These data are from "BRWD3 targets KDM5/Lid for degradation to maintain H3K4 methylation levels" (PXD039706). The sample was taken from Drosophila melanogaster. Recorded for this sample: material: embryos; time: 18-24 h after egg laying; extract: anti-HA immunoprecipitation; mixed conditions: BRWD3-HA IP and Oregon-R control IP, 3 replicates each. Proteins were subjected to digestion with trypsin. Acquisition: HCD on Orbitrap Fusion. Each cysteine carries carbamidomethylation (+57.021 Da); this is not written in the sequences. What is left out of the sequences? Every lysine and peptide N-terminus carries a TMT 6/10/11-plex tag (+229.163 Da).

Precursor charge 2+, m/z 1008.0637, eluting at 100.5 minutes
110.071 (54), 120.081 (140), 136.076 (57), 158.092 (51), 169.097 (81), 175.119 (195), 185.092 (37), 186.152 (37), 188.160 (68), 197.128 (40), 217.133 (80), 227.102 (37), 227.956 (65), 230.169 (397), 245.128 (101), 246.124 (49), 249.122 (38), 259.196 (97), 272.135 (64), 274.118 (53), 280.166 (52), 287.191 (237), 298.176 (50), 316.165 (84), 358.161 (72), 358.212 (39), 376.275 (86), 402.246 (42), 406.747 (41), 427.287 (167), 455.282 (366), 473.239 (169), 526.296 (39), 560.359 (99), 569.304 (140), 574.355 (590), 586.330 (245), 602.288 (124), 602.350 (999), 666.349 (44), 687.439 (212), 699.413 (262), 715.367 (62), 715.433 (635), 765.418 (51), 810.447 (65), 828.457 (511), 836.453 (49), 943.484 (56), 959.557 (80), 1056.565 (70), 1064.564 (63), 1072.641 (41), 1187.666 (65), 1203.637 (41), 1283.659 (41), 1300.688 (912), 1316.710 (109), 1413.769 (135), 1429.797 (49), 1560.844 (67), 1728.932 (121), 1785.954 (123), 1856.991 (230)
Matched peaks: 175.119 y(1) | 402.246 y(3) | 586.330 y(5) | 699.413 y(6) | 828.457 y(7) | 943.484 y(8) | 1056.565 y(9) | 1203.637 y(10) | 1300.688 y(11) | 1413.769 y(12) | 1560.844 y(13) | 1728.932 y(15) | 287.191 b(1) | 455.282 b(3) | 602.350 b(4) | 715.433 b(5) | 959.557 b(7) | 1072.641 b(8) | 1187.666 b(9) | 1316.710 b(10) | 1429.797 b(11) | 158.092 y(1)-NH3 | 272.135 y(2)-NH3 | 569.304 y(5)-NH3 | 810.447 y(7)-H2O | 1283.659 y(11)-NH3 | 259.196 a(1) | 427.287 a(3) | 574.355 a(4) | 687.439 a(5) | 169.097 internal PA | 185.092 internal PS | 217.133 internal PF-CO | 245.128 internal PF | 280.166 internal LPS-H2O | 298.176 internal LPS | 316.165 internal PAF | 358.161 internal IDE | 358.212 internal FIP | 473.239 internal PFID | 715.367 internal PFIDEL | 120.081 immonium F | 230.169 whole tag
Possible sequences:
- GPAFIPFIDELPSLNR [99%]
Molecular formula: C92[13C]4H148N21[15N]O25
Calculated monoisotopic mass: 2014.1091 Da
Explained intensity: 85%
Cleavages seen: 12 of 15
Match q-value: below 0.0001
Protein: Elongation factor 1 alpha-like factor (eRF3, P91944)
Species: Drosophila melanogaster
Measured neutral mass: 2014.113 Da
Residues whose order the peaks leave open: P2-A3, P12-S13, L14-N15